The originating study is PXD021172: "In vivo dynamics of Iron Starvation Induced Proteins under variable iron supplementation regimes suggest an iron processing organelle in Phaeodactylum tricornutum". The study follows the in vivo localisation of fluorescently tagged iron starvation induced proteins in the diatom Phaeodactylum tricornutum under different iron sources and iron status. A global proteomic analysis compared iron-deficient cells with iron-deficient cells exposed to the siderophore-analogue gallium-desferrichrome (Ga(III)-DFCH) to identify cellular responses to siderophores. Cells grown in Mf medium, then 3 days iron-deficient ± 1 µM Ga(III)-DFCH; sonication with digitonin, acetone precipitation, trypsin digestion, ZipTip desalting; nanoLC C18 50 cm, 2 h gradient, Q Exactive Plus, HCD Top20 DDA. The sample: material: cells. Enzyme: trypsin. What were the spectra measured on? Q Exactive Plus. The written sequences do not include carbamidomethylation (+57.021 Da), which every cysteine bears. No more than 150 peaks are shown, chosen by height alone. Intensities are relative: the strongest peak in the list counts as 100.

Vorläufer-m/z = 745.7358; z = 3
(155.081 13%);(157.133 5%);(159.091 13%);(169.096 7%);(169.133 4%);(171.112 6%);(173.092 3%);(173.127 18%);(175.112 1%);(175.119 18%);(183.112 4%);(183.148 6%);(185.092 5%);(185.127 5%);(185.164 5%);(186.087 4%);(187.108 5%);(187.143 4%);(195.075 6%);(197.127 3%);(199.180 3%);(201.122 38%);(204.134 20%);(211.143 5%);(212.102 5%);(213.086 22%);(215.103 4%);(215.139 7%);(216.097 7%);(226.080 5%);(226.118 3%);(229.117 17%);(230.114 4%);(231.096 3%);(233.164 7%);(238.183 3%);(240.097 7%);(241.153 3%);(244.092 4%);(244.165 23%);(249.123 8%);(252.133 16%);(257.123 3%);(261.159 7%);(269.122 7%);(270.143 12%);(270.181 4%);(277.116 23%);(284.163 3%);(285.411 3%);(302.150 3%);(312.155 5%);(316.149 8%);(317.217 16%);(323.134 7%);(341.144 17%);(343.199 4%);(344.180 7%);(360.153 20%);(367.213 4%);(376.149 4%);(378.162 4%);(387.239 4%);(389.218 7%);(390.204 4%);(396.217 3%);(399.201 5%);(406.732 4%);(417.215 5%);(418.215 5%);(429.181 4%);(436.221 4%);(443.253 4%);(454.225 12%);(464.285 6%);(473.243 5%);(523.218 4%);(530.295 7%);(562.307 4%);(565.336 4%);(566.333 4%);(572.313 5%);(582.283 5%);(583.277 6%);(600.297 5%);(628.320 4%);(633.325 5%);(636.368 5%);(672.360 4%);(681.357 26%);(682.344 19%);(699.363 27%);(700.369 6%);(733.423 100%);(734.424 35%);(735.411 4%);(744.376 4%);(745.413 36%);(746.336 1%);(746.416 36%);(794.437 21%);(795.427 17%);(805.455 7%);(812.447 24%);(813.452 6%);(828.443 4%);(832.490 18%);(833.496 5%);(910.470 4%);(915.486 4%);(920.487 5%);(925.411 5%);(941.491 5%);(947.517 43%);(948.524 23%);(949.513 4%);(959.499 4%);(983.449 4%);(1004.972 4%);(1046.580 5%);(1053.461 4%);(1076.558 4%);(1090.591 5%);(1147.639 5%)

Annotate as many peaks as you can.
y2 = 204.134 | y3 = 317.217 | y4 = 464.285 | y5 = 565.336 | y6 = 636.368 | y7 = 733.423 | y7^2 = 367.213 | y8 = 832.490 | y9 = 947.517 | y10 = 1046.580 | y11 = 1147.639 | b2 = 257.123 | b5 = 600.297 | b6 = 699.363 | b7 = 812.447 | y2-NH3 = 187.108 | b2-NH3 = 240.097 | b3-NH3 = 341.144 | b4-NH3 = 454.225 | b5-H2O = 582.283 | b6-H2O = 681.357 | b6-NH3 = 682.344 | b7-H2O = 794.437 | b7-NH3 = 795.427 | internal-AT-H2O = 155.081 | internal-PA = 169.096 | internal-VP-CO = 169.133 | internal-LG = 171.112 | internal-AT = 173.092 | internal-TV-CO = 173.127 | internal-TV-H2O = 183.112 | internal-TL-CO = 187.143 | internal-VP = 197.127 | internal-TV = 201.122 | internal-QT-H2O = 212.102 | internal-ET-H2O = 213.086 | internal-VD = 215.103 | internal-TL = 215.139 | internal-EV = 229.117 | internal-QT = 230.114 | internal-ET = 231.096 | internal-LF-CO = 233.164 | internal-TF = 249.123 | internal-PAT-H2O = 252.133 | internal-LF = 261.159 | internal-PAT = 270.143 | internal-FE = 277.116 | internal-DVP = 312.155 | internal-TVD = 316.149 | internal-QTL = 343.199 | internal-TLE = 344.180 | internal-FET-H2O = 360.153 | internal-FET = 378.162 | internal-LFE = 390.204 | internal-PATF = 417.215 | internal-PATFL = 530.295 | b6 isotope = 700.369 | y7 isotope = 734.424 | b7 isotope = 813.452 | y8 isotope = 833.496 | y9 isotope = 948.524

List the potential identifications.
QQTLEVLFETVDVPATFLGK - confident

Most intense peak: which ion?
m/z 733.423 is y7: the last 7 residues (PATFLGK), charge 1+.

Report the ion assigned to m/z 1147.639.
The identity of the m/z 1147.639 peak is y11: the last 11 residues (TVDVPATFLGK), charge 1+.